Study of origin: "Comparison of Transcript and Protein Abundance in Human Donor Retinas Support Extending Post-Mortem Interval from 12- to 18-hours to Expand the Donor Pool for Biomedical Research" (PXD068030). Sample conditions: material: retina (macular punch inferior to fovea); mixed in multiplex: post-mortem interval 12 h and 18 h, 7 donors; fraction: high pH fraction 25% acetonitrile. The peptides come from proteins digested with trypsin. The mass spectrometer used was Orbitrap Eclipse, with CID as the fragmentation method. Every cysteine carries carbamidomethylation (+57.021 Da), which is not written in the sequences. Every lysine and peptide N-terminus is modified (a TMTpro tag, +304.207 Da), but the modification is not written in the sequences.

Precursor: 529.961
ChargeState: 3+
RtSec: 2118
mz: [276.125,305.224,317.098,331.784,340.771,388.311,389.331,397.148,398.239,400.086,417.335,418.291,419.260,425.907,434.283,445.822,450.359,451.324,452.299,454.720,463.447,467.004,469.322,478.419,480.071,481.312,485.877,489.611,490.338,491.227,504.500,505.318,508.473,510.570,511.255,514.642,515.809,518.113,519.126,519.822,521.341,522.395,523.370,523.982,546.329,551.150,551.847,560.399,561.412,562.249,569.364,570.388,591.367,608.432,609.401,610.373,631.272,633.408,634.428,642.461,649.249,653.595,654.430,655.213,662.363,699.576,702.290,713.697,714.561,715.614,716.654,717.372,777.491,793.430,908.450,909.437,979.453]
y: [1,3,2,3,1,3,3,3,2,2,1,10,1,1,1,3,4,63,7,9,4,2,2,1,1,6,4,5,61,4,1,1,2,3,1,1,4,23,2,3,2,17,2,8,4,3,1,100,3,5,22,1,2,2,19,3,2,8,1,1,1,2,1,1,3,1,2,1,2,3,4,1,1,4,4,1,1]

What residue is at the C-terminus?
That is lysine (K).

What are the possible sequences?
ISGACDASAK
ID confidence: secure

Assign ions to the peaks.
398.239 y5++
418.291 b1
434.283 y1-NH3
451.324 y1
505.318 b2
523.982 precursor-H2O+++
591.367 y3-H2O
609.401 y3
633.408 b4
793.430 b5
908.450 b6
979.453 b7

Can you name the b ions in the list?
b1, b2, b4, b5, b6 and b7.